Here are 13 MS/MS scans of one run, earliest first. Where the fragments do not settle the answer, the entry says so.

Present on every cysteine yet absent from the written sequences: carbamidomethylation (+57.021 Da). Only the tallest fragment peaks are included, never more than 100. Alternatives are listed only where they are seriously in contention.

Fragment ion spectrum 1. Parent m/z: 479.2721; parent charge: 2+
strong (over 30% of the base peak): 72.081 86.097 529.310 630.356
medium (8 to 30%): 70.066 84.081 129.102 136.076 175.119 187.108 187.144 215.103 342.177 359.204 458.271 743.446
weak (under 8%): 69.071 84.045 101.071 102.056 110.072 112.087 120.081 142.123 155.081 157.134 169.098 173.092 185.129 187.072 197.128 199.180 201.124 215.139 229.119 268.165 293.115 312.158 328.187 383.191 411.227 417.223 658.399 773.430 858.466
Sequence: VDITAVPSR
Match probability: 99%
Explained intensity: 82% | Bonds covered: 7 of 8 | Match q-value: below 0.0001
Peak assignments: 70.07 immonium P; 72.08 immonium V; 86.10 immonium L/I; 112.09 immonium R-NH3; 155.08 internal TA-H2O; 173.09 internal TA; 175.12 y1; 187.11 a2; 187.14 internal IT-CO; 197.13 internal VP; 201.12 internal DI-CO; 215.10 b2; 215.14 internal IT; 229.12 internal DI; 268.17 internal AVP; 328.19 b3; 342.18 y3-NH3; 359.20 y3; 411.23 b4-H2O; 458.27 y4; 529.31 y5; 630.36 y6; 743.45 y7; 858.47 y8

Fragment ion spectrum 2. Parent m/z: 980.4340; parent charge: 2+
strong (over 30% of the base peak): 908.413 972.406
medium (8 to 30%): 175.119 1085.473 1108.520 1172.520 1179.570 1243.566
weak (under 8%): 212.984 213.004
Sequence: LDEGSSQASLPSM[Oxidation]SSYER
Match probability: 90%
Explained intensity: 90% | Bonds covered: 5 of 17 | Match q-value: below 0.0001
Peak assignments: 175.12 y1; 908.41 y8-CH4SO; 972.41 y8; 1085.47 y9; 1108.52 y10-CH4SO; 1172.52 b12; 1243.57 y11

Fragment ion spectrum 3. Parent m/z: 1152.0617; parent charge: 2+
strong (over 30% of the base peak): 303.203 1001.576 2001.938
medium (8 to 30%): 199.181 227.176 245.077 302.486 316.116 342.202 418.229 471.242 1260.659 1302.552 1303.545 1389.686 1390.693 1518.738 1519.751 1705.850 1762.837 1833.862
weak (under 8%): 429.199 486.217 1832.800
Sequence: LLDEAGWEEGSDGIREKDGVK
Match probability: 90%
Explained intensity: 68% | Bonds covered: 9 of 20 | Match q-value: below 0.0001
Peak assignments: 199.18 a2; 227.18 b2; 245.08 internal DE; 303.20 y3; 316.12 internal DEA; 342.20 b3; 418.23 y4; 429.20 internal LDEA; 471.24 b4; 1001.58 y9; 1260.66 y12; 1302.55 b12; 1303.55 b12 isotope; 1389.69 y13; 1518.74 y14

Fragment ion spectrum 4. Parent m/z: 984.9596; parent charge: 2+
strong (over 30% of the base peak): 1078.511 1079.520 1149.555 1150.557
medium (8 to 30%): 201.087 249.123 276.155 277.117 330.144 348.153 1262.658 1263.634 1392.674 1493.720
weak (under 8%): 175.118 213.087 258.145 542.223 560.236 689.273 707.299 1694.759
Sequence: EFAETELAPYAAERDEK
Match probability: 90%
Explained intensity: 66% | Bonds covered: 6 of 16 | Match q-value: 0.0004
Peak assignments: 201.09 internal AE; 249.12 a2; 258.15 y2-H2O; 276.16 y2; 277.12 b2; 330.14 b3-H2O; 348.15 b3; 560.24 b5-H2O; 689.27 b6-H2O; 707.30 b6; 1078.51 y9; 1079.52 y9 isotope; 1149.56 y10

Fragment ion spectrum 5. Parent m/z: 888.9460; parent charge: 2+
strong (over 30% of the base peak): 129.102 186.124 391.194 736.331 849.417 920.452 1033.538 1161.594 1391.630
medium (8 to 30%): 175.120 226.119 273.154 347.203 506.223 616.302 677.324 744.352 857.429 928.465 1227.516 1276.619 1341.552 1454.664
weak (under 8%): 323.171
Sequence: ISGKDDQIALMVDSER
Match probability: 99%
Explained intensity: 73% | Bonds covered: 10 of 15 | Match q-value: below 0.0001
Peak assignments: 175.12 y1; 186.12 internal GK; 273.15 internal SGK; 391.19 y3; 506.22 y4; 616.30 b6; 736.33 y6; 744.35 b7; 849.42 y7; 857.43 b8; 920.45 y8; 928.47 b9; 1033.54 y9; 1161.59 y10; 1276.62 y11; 1391.63 y12

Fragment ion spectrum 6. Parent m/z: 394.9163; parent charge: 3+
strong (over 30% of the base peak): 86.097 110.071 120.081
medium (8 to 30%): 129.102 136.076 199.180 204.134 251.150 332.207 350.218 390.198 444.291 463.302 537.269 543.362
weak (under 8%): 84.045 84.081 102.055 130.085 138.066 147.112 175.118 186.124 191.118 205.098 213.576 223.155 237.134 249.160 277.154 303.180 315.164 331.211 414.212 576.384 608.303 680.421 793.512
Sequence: ILYLHVIGVR
Match probability: 99%
Explained intensity: 53% | Bonds covered: 6 of 9 | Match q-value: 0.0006
Peak assignments: 86.10 immonium L/I; 110.07 immonium H; 136.08 immonium Y; 175.12 y1; 199.18 a2; 237.13 internal HV; 249.16 internal LY-CO; 277.15 internal LY; 331.21 y3; 414.21 internal YLH; 444.29 y4; 543.36 y5; 680.42 y6; 793.51 y7
Probable co-eluting peptide: HLVLLAFGEGK [z=3] - 147.11 y1; 204.13 y2; 251.15 b2; 350.22 b3; 390.20 y4; 463.30 b4; 537.27 y5; 576.38 b5; 608.30 y6

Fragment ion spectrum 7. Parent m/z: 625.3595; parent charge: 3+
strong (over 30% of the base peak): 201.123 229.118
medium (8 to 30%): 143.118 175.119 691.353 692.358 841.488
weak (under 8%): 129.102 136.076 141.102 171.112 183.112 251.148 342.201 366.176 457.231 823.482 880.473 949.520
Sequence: DLLDLHIGRPITAQGVR
Match probability: 90%
Explained intensity: 80% | Bonds covered: 5 of 16 | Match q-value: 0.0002
Peak assignments: 143.12 internal IG-CO; 171.11 internal IG; 175.12 y1; 201.12 a2; 229.12 b2; 251.15 internal LH; 342.20 b3; 366.18 internal DLH; 457.23 b4; 823.48 y15^2+; 841.49 y8

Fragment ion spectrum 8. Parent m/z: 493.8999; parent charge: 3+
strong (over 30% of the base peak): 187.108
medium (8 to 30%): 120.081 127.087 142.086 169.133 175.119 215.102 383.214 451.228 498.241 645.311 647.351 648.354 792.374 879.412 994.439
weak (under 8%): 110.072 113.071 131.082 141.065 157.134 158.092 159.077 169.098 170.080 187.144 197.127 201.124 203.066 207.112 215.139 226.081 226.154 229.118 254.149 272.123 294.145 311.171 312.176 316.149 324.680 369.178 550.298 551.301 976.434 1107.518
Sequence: DVGTIDSFFDAHR
Match probability: 99%
Explained intensity: 69% | Bonds covered: 11 of 12 | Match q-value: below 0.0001
Peak assignments: 110.07 immonium H; 120.08 immonium F; 131.08 internal GT-CO; 141.07 internal GT-H2O; 158.09 y1-NH3; 159.08 internal GT; 175.12 y1; 187.11 a2; 187.14 internal TI-CO; 197.13 internal TI-H2O; 201.12 internal ID-CO; 203.07 internal DS; 215.10 b2; 215.14 internal TI; 229.12 internal ID; 272.12 b3; 312.18 y2; 316.15 internal IDS; 383.21 y3; 498.24 y4; 645.31 y5; 792.37 y6; 879.41 y7; 976.43 y8-H2O; 994.44 y8; 1107.52 y9

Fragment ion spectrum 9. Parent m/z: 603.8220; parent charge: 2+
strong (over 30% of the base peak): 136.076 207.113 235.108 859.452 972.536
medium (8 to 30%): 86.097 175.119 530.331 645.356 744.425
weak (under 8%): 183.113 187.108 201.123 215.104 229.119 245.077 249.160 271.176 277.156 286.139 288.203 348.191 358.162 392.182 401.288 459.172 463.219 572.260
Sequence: AYLDVDEIIR
Match probability: 99%
Explained intensity: 99% | Bonds covered: 8 of 9 | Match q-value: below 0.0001
Peak assignments: 86.10 immonium L/I; 136.08 immonium Y; 175.12 y1; 187.11 internal DV-CO; 201.12 internal LD-CO; 207.11 a2; 215.10 internal DV; 229.12 internal LD; 235.11 b2; 245.08 internal DE; 249.16 internal YL-CO; 271.18 y2-NH3; 277.16 internal YL; 288.20 y2; 348.19 b3; 358.16 internal DEI; 392.18 internal YLD; 401.29 y3; 459.17 internal DVDE; 463.22 b4; 530.33 y4; 645.36 y5; 744.43 y6; 859.45 y7; 972.54 y8

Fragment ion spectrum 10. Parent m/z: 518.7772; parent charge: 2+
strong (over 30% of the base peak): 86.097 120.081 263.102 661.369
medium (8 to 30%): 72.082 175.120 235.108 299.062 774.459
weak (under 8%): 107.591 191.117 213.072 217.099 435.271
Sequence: FDLPEFLR
Match probability: 99%
Explained intensity: 84% | Bonds covered: 4 of 7 | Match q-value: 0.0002
Peak assignments: 86.10 immonium L/I; 120.08 immonium F; 175.12 y1; 235.11 a2; 263.10 b2; 435.27 y3; 661.37 y5; 774.46 y6

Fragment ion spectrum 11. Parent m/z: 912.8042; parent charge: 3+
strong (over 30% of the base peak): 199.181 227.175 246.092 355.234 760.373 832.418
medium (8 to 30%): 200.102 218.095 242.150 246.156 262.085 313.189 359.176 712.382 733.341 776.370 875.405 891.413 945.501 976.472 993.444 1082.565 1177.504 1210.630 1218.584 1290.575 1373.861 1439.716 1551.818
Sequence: ILQAMDDALDVLDLQHIVETAGEAR
Match probability: 90%
Explained intensity: 54% | Bonds covered: 9 of 24 | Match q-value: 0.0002
Peak assignments: 199.18 a2; 200.10 internal QA; 227.18 b2; 242.15 internal LQ; 246.16 y2; 313.19 internal LQA; 355.23 b3; 733.34 y7; 832.42 y8; 945.50 y9; 1082.57 y10; 1210.63 y11; 1551.82 y14
Probable co-eluting peptide: NMITGAAQM[Oxidation]DGAILVVAATDGPM[Oxidation]AQTR [z=3] - 246.09 b2; 359.18 b3; 776.37 y7; 1177.50 b12; 1290.58 b13

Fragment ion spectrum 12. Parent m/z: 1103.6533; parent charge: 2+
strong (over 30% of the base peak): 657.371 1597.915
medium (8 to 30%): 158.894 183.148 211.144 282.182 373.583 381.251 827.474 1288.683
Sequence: ITLPLAPLVASFGVAVPQLSGR
Match probability: 60%
Other contenders: another sequence or form (40%)
Peak assignments: 183.15 internal LP-CO; 211.14 internal LP; 282.18 internal PLA; 381.25 internal APLV; 657.37 y6; 827.47 y8; 1288.68 y13; 1597.92 y16

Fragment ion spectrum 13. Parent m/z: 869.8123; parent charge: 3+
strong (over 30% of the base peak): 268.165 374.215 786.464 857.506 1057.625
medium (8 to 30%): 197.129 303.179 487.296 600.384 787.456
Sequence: ALDQVAEEVSAPVAAVSIAWLLAQR
Match probability: 90%
Explained intensity: 94% | Bonds covered: 7 of 24 | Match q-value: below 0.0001
Peak assignments: 197.13 internal PV; 268.17 internal APV; 303.18 y2; 374.22 y3; 487.30 y4; 600.38 y5; 786.46 y6; 857.51 y7; 1057.63 y9

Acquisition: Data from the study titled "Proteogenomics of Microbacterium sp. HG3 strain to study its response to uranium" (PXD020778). The sample was sourced from Microbacterium sp. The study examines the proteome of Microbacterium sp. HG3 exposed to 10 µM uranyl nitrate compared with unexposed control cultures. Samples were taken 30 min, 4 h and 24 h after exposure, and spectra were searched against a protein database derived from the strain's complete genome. Sample conditions: strain: HG3. Peptides were generated by digestion with trypsin. Acquisition instrument: Q Exactive HF.